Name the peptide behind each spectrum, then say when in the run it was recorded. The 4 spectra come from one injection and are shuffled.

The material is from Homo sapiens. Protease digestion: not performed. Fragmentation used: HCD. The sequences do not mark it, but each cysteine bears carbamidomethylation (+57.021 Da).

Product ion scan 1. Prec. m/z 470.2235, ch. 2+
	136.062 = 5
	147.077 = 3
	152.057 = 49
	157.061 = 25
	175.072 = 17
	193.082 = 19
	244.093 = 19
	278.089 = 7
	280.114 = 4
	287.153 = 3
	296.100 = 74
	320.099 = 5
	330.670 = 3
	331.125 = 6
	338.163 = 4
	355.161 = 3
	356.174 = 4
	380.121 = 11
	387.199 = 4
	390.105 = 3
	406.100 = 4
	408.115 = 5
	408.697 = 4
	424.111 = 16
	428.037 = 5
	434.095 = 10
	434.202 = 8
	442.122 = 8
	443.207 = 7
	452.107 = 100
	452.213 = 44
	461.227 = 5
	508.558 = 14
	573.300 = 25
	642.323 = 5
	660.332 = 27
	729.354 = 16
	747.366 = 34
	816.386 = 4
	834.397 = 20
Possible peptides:
- [+42.0106]-STRSVSSSS (firm)
Labelled peaks:
	136.062 = 5 "unassigned"
	147.077 = 3 "unassigned"
	152.057 = 49 "unassigned"
	157.061 = 25 "unassigned"
	175.072 = 17 "y2-H2O"
	193.082 = 19 "y2"
	244.093 = 19 "unassigned"
	278.089 = 7 "unassigned"
	280.114 = 4 "y3"
	287.153 = 3 "b5 2+"
	296.100 = 74 "unassigned"
	320.099 = 5 "unassigned"
	330.670 = 3 "b6 2+"
	331.125 = 6 "unassigned"
	338.163 = 4 "unassigned"
	355.161 = 3 "unassigned"
	356.174 = 4 "unassigned"
	380.121 = 11 "unassigned"
	387.199 = 4 "b3"
	390.105 = 3 "unassigned"
	406.100 = 4 "unassigned"
	408.115 = 5 "unassigned"
	408.697 = 4 "b8-H2O 2+"
	424.111 = 16 "unassigned"
	428.037 = 5 "unassigned"
	434.095 = 10 "unassigned"
	434.202 = 8 "unassigned"
	442.122 = 8 "unassigned"
	443.207 = 7 "unassigned"
	452.107 = 100 "unassigned"
	452.213 = 44 "unassigned"
	461.227 = 5 "unassigned"
	508.558 = 14 "unassigned"
	573.300 = 25 "b5"
	642.323 = 5 "b6-H2O"
	660.332 = 27 "b6"
	729.354 = 16 "b7-H2O"
	747.366 = 34 "b7"
	816.386 = 4 "b8-H2O"
	834.397 = 20 "b8"
tR = 6.8 min

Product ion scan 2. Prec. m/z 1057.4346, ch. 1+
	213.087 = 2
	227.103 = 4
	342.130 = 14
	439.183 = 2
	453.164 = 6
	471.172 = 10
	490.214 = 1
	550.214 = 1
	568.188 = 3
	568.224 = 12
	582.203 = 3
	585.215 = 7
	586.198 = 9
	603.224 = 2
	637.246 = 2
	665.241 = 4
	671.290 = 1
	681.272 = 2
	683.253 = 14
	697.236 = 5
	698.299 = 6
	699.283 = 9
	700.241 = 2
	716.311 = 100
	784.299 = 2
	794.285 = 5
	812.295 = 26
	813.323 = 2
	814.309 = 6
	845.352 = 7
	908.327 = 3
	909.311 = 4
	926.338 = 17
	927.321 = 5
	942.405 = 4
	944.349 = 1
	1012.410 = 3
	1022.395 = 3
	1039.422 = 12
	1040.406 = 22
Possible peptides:
- DPEPEDENL (firm)
Labelled peaks:
	213.087 = 2 "b2"
	227.103 = 4 "internal-PE"
	342.130 = 14 "b3"
	439.183 = 2 "b4"
	453.164 = 6 "unassigned"
	471.172 = 10 "internal-EPED"
	490.214 = 1 "y4"
	550.214 = 1 "b5-H2O"
	568.188 = 3 "unassigned"
	568.224 = 12 "b5"
	582.203 = 3 "unassigned"
	585.215 = 7 "internal-PEDEN"
	586.198 = 9 "unassigned"
	603.224 = 2 "unassigned"
	637.246 = 2 "unassigned"
	665.241 = 4 "b6-H2O"
	671.290 = 1 "unassigned"
	681.272 = 2 "unassigned"
	683.253 = 14 "b6"
	697.236 = 5 "unassigned"
	698.299 = 6 "y6-H2O"
	699.283 = 9 "y6-NH3"
	700.241 = 2 "unassigned"
	716.311 = 100 "y6"
	784.299 = 2 "a7"
	794.285 = 5 "b7-H2O"
	812.295 = 26 "b7"
	813.323 = 2 "unassigned"
	814.309 = 6 "unassigned"
	845.352 = 7 "y7"
	908.327 = 3 "b8-H2O"
	909.311 = 4 "b8-NH3"
	926.338 = 17 "b8"
	927.321 = 5 "unassigned"
	942.405 = 4 "y8"
	944.349 = 1 "unassigned"
	1012.410 = 3 "unassigned"
	1022.395 = 3 "unassigned"
	1039.422 = 12 "precursor-H2O"
	1040.406 = 22 "precursor-NH3"
tR = 12.5 min

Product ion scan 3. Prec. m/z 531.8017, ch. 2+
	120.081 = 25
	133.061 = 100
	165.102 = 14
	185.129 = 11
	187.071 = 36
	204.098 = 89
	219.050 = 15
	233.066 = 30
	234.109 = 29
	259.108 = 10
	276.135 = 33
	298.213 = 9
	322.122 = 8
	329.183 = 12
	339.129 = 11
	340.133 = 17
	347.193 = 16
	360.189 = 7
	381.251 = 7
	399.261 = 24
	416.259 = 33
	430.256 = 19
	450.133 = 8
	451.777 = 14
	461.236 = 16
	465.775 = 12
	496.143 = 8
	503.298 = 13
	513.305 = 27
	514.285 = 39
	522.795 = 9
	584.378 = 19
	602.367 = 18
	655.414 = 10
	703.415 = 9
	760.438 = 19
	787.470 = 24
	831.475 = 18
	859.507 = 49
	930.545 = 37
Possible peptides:
- FQKVVTGVAN (firm)
Labelled peaks:
	120.081 = 25 "imm(F)"
	133.061 = 100 "y1"
	165.102 = 14 "unassigned"
	185.129 = 11 "unassigned"
	187.071 = 36 "y2-NH3"
	204.098 = 89 "y2"
	219.050 = 15 "unassigned"
	233.066 = 30 "unassigned"
	234.109 = 29 "unassigned"
	259.108 = 10 "b2-NH3"
	276.135 = 33 "b2"
	298.213 = 9 "unassigned"
	322.122 = 8 "unassigned"
	329.183 = 12 "internal-TGVA"
	339.129 = 11 "unassigned"
	340.133 = 17 "unassigned"
	347.193 = 16 "unassigned"
	360.189 = 7 "y4"
	381.251 = 7 "unassigned"
	399.261 = 24 "unassigned"
	416.259 = 33 "unassigned"
	430.256 = 19 "b8 2+"
	450.133 = 8 "unassigned"
	451.777 = 14 "unassigned"
	461.236 = 16 "y5"
	465.775 = 12 "b9 2+"
	496.143 = 8 "unassigned"
	503.298 = 13 "b4"
	513.305 = 27 "unassigned"
	514.285 = 39 "unassigned"
	522.795 = 9 "precursor-H2O 2+"
	584.378 = 19 "unassigned"
	602.367 = 18 "b5"
	655.414 = 10 "unassigned"
	703.415 = 9 "b6"
	760.438 = 19 "b7"
	787.470 = 24 "y8"
	831.475 = 18 "unassigned"
	859.507 = 49 "b8"
	930.545 = 37 "b9"
tR = 11.7 min

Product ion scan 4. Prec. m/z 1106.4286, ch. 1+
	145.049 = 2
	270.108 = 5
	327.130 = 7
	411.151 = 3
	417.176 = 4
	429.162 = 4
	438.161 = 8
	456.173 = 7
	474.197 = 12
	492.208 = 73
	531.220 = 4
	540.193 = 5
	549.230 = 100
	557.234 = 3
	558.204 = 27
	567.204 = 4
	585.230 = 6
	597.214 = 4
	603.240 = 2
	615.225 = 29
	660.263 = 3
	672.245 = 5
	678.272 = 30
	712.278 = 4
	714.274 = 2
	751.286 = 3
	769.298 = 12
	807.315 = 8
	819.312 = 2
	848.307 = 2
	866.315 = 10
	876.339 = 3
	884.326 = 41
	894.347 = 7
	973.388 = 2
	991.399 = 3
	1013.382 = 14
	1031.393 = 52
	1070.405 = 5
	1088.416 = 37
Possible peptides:
- DPSEEGPGDFG (firm)
Labelled peaks:
	145.049 = 2 "unassigned"
	270.108 = 5 "internal-PGD"
	327.130 = 7 "internal-GPGD"
	411.151 = 3 "unassigned"
	417.176 = 4 "internal-PGDF"
	429.162 = 4 "b4"
	438.161 = 8 "unassigned"
	456.173 = 7 "unassigned"
	474.197 = 12 "y5-H2O"
	492.208 = 73 "y5"
	531.220 = 4 "y6-H2O"
	540.193 = 5 "b5-H2O"
	549.230 = 100 "y6"
	557.234 = 3 "unassigned"
	558.204 = 27 "b5"
	567.204 = 4 "unassigned"
	585.230 = 6 "unassigned"
	597.214 = 4 "b6-H2O"
	603.240 = 2 "unassigned"
	615.225 = 29 "b6"
	660.263 = 3 "y7-H2O"
	672.245 = 5 "unassigned"
	678.272 = 30 "y7"
	712.278 = 4 "b7"
	714.274 = 2 "unassigned"
	751.286 = 3 "b8-H2O"
	769.298 = 12 "b8"
	807.315 = 8 "y8"
	819.312 = 2 "unassigned"
	848.307 = 2 "unassigned"
	866.315 = 10 "b9-H2O"
	876.339 = 3 "y9-H2O"
	884.326 = 41 "b9"
	894.347 = 7 "y9"
	973.388 = 2 "y10-H2O"
	991.399 = 3 "y10"
	1013.382 = 14 "b10-H2O"
	1031.393 = 52 "b10"
	1070.405 = 5 "unassigned"
	1088.416 = 37 "precursor-H2O"
tR = 13.7 min